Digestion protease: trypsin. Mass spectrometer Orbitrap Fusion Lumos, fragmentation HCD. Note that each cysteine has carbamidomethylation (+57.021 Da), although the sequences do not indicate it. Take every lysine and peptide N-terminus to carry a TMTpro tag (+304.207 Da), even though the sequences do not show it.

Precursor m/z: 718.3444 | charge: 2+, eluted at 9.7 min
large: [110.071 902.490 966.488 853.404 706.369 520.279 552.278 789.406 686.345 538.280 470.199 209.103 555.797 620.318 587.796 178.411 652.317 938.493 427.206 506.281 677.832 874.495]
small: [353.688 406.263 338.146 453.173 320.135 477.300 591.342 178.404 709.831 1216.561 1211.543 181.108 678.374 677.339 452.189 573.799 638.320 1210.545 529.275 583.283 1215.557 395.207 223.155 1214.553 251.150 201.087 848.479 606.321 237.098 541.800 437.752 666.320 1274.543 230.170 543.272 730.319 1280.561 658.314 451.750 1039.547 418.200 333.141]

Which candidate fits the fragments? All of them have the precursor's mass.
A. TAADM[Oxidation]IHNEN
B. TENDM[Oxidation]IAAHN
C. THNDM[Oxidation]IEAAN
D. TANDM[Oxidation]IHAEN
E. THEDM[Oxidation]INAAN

Selected: D, TANDM[Oxidation]IHAEN. Ion types: b and y; matched: 4 for A, 2 for B, 2 for C, 13 for D and 2 for E.

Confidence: 0.99
Ion assignments:
110.071 immonium H
181.108 int(HA-CO)
201.087 int(AE)
209.103 int(HA)
223.155 int(IH-CO)
251.150 int(IH)
320.135 int(HAE-H2O)
333.141 y(3)
338.146 int(HAE)
406.263 b(1)
452.189 y(4)-H2O
453.173 y(4)-NH3
470.199 y(4)
477.300 b(2)
543.272 b(7)-H2O(2+)
552.278 b(7)(2+)
583.283 y(5)
587.796 b(8)(2+)
591.342 b(3)
652.317 b(9)(2+)
666.320 y(6)-CH4SO
678.374 a(4)
686.345 prec-CH4SO(2+)
706.369 b(4)
709.831 prec-NH3(2+)
730.319 y(6)
789.406 b(5)-CH4SO
853.404 b(5)
902.490 b(6)-CH4SO
938.493 a(6)
966.488 b(6)
1039.547 b(7)-CH4SO